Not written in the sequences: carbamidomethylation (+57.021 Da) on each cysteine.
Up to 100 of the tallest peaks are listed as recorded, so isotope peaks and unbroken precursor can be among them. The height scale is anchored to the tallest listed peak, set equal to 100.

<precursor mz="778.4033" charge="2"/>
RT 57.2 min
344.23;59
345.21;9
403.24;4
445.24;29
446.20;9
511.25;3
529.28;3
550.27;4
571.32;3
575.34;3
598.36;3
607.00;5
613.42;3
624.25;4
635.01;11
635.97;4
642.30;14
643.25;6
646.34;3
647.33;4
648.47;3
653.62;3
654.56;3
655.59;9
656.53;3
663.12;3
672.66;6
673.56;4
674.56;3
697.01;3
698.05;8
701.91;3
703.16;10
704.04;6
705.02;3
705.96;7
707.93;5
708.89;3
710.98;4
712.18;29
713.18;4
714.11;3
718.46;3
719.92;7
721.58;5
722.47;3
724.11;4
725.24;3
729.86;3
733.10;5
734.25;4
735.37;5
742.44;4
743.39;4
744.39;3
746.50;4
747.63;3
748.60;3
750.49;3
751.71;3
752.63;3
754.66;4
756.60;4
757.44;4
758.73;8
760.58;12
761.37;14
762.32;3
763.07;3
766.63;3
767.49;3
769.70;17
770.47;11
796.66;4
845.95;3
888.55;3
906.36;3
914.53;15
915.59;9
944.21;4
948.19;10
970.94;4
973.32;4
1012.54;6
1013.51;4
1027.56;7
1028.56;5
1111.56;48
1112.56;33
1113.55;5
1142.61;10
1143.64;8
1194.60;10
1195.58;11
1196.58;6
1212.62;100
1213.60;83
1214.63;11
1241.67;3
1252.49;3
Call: AGGEVDLKNQVTPLD
Certainty: high
Modifications: none
Molecular formula: C66H110N18O25
Intensity explained: 62%
From protein: Pro-epidermal growth factor (EGF, P01133)
Location: 790-804
Taxon: Homo sapiens
Peptide ends: one end was not made by the enzyme
Order taken from the database: A1-E4, K8-Q10
Annotation: 1212.62 b12+, 1213.60 b12+ isotope, 344.23 y3+, 1111.56 b11+, 1112.56 b11+ isotope, 445.24 y4+, 712.18 b14++, 769.70 precursor-H2O++, 914.53 y8+, 642.30 b7+, 1195.58 b12-NH3+, 1142.61 y10+, 1194.60 b12-H2O+, 446.20 y4+ isotope, 655.59 b13++, 915.59 y8+ isotope, 1143.64 y10+ isotope, 1027.56 y9+, 643.25 b7+ isotope, 1012.54 b10+, 1196.58 b12-NH3+ isotope, 1028.56 y9+ isotope, 624.25 b7-H2O+, 1013.51 b10+ isotope, 1241.67 y11+, 529.28 b6+, 511.25 b6-H2O+

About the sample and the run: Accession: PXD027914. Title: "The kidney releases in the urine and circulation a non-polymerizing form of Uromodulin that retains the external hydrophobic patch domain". The origin of the sample is Homo sapiens. The sample: method: Orbitrap Fusion Lumos, chymotrypsin digest, CID. Digestion of the proteins employed chymotrypsin. Fragmentation technique: CID. Expect fragment mass errors of up to 0.5 m/z.